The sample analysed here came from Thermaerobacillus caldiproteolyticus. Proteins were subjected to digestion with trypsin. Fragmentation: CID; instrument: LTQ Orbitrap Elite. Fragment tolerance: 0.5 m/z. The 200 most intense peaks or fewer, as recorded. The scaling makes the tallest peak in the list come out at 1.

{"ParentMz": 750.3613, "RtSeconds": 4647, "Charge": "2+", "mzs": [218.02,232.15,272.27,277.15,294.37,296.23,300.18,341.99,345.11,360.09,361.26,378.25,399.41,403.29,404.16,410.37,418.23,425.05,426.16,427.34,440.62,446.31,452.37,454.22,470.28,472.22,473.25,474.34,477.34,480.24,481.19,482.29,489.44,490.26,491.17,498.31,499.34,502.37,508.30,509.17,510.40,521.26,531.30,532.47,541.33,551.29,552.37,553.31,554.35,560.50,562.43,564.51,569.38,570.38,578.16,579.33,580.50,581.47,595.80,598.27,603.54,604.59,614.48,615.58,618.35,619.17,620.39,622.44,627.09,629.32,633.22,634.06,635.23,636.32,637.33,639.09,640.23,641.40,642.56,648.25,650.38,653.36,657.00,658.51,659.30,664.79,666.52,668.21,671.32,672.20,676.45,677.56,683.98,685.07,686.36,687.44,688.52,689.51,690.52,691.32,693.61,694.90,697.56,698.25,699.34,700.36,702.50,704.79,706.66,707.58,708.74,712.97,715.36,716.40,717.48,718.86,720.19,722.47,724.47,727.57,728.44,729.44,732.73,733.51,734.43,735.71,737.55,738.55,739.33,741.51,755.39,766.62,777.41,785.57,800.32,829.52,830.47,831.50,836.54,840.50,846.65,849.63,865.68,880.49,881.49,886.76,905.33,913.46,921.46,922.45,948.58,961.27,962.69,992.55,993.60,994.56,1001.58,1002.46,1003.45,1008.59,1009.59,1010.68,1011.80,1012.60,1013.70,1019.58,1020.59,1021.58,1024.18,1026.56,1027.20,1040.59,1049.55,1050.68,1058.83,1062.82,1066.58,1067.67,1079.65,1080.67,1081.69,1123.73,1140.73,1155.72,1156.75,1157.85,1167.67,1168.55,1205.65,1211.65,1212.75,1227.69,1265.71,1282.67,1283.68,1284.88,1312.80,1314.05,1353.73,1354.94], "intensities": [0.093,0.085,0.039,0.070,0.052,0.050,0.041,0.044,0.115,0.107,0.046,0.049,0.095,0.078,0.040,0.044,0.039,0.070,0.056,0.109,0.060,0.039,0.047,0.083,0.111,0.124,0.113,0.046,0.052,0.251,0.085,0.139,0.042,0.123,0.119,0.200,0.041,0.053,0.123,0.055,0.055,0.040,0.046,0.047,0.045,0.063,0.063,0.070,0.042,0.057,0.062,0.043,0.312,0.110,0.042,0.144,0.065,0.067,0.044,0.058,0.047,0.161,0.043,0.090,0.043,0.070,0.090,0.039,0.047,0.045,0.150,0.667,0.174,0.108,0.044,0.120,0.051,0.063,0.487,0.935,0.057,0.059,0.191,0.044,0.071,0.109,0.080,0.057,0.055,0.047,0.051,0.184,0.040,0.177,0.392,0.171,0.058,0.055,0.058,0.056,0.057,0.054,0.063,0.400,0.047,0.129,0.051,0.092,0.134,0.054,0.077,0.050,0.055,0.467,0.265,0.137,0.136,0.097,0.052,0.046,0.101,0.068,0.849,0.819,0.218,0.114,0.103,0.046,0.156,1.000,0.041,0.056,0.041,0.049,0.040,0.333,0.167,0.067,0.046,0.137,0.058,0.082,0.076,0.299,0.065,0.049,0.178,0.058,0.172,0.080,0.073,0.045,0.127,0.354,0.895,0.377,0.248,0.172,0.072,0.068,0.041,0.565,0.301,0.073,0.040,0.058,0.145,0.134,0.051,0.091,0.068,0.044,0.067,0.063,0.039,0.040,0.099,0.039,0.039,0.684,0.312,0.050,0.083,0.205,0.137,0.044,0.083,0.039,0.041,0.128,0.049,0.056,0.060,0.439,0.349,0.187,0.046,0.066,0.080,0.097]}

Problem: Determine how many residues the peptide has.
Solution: Peptide length = 12 residues.

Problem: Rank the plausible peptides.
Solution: TDQYYLHVFDAK, very high, 99%

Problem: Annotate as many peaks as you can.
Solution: 345.11 = b3 | 480.24 = y4 | 481.19 = y4 isotope | 490.26 = b4-H2O | 508.30 = b4 | 509.17 = b4 isotope | 579.33 = y5 | 580.50 = y5 isotope | 642.56 = y10++ | 653.36 = b5-H2O | 671.32 = b5 | 716.40 = y6 | 717.48 = y6 isotope | 741.51 = p-H2O++ | 829.52 = y7 | 830.47 = y7 isotope | 921.46 = b7 | 922.45 = b7 isotope | 992.55 = y8 | 1020.59 = b8 | 1155.72 = y9 | 1156.75 = y9 isotope | 1167.67 = b9 | 1168.55 = b9 isotope | 1282.67 = b10 | 1283.68 = y10 | 1353.73 = b11

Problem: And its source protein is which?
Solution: Alpha-amylase (HNR31_001529, A0A7V9Z642), residues 155 to 166.

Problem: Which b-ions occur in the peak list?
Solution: b3, b4, b5, b7, b8, b9, b10 and b11.